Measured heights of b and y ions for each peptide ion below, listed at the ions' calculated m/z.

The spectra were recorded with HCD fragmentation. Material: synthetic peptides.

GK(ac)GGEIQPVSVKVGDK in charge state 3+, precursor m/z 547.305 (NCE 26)
706.891 <100%> = y14++
928.546 <38%> = y9
228.134 <21%> = b2
464.777 <15%> = y9++
732.425 <11%> = y7
678.380 <9%> = y13++
584.304 <7%> = b6
471.220 <6%> = b5
285.156 <4%> = b3
585.348 <4%> = y11++
1056.605 <3%> = y10
292.656 <2%> = b6++
356.685 <2%> = b7++
528.806 <2%> = y10++
546.325 <2%> = y5
645.393 <2%> = y6
649.869 <2%> = y12++
831.493 <2%> = y8
147.113 <1%> = y1
319.161 <1%> = y3
366.716 <1%> = y7++
418.230 <1%> = y4

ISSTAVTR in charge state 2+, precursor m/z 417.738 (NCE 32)
721.384 <100%> = y7
634.352 <76%> = y6
446.272 <23%> = y4
175.119 <20%> = y1
201.123 <19%> = b2
547.320 <19%> = y5
375.235 <15%> = y3
276.167 <7%> = y2
460.240 <1%> = b5

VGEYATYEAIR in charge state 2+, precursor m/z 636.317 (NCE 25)
752.394 <100%> = y6
823.431 <93%> = y7
286.140 <83%> = b3
651.346 <55%> = y5
986.494 <54%> = y8
157.097 <40%> = b2
488.283 <30%> = y4
1172.558 <29%> = y10
449.203 <24%> = b4
359.240 <18%> = y3
520.240 <17%> = b5
175.119 <15%> = y1
288.203 <9%> = y2
493.751 <9%> = y8++
1115.537 <9%> = y9
558.272 <5%> = y9++
621.288 <4%> = b6
376.701 <3%> = y6++
586.783 <3%> = y10++
412.219 <2%> = y7++
784.351 <2%> = b7
1097.515 <2%> = b10
984.431 <1%> = b9